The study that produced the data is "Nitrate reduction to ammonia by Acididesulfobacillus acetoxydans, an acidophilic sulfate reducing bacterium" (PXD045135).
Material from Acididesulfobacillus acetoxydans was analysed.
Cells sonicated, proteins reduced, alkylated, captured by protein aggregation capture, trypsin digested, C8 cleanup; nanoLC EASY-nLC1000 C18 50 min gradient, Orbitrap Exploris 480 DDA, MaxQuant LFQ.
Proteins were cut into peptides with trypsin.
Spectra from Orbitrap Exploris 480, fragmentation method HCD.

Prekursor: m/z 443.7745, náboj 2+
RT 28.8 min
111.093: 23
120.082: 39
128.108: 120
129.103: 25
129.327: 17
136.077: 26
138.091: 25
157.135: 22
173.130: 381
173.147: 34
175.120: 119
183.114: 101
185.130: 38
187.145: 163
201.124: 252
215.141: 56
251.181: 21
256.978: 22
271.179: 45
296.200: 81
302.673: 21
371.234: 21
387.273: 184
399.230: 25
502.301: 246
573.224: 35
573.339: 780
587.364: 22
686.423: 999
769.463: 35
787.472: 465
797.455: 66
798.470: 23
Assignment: VTLADVLR
Est. probability: 50%
Runners-up: VTIADVLR 50%
Mass alone cannot separate the I and L versions.
Observed mass: 885.534 Da
Marked peaks, assuming the first: 157.135 (int(LA-CO)), 173.130 (a2), 175.120 (y1), 183.114 (b2-H2O), 185.130 (int(LA)), 187.145 (int(TL-CO)), 201.124 (b2), 215.141 (int(TL)), 271.179 (y2-NH3), 296.200 (b3-H2O), 387.273 (y3), 502.301 (y4), 573.339 (y5), 686.423 (y6), 769.463 (y7-H2O), 787.472 (y7)